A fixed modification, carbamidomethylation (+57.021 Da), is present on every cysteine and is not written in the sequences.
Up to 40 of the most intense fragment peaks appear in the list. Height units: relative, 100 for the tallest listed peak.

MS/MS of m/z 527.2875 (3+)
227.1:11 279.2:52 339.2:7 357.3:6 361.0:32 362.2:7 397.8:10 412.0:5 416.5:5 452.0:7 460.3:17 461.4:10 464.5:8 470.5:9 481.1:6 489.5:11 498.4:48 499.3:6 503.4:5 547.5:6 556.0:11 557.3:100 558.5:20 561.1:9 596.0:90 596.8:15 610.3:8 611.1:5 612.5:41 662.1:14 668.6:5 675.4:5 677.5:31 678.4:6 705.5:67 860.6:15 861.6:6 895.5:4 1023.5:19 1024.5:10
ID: GLSVLDKFYPVGER, 99%
Modifications: none; Theoretical neutral mass: 1578.8406 Da; Precursor error: +0.0 ppm; Intensity explained: 68%; Bonds covered: 9 of 13; Species: Trypanosoma cruzi
Fragment annotation:
227.1 11 unknown
279.2 52 y5++
339.2 7 b4-H2O
357.3 6 unknown
361.0 32 y3
362.2 7 y3 isotope
397.8 10 unknown
412.0 5 unknown
416.5 5 unknown
452.0 7 unknown
460.3 17 y4
461.4 10 unknown
464.5 8 unknown
470.5 9 b5
481.1 6 unknown
489.5 11 y8-H2O++
498.4 48 y8++
499.3 6 unknown
503.4 5 b9-H2O++
547.5 6 unknown
556.0 11 y9++
557.3 100 y5
558.5 20 y5 isotope
561.1 9 b10++
596.0 90 unknown
596.8 15 unknown
610.3 8 b11++
611.1 5 unknown
612.5 41 y10++
662.1 14 y11++
668.6 5 unknown
675.4 5 unknown
677.5 31 unknown
678.4 6 unknown
705.5 67 y12++
860.6 15 b8
861.6 6 b8 isotope
895.5 4 unknown
1023.5 19 b9
1024.5 10 b9 isotope

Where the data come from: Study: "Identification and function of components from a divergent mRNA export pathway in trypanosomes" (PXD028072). The biological material was derived from Trypanosoma cruzi Dm28c. Experimental condition: strain: Dm28c; genotype: wild type. The sample was digested using trypsin. Source instrument: LTQ Orbitrap XL ETD. Fragment m/z values are accurate only to about 0.5.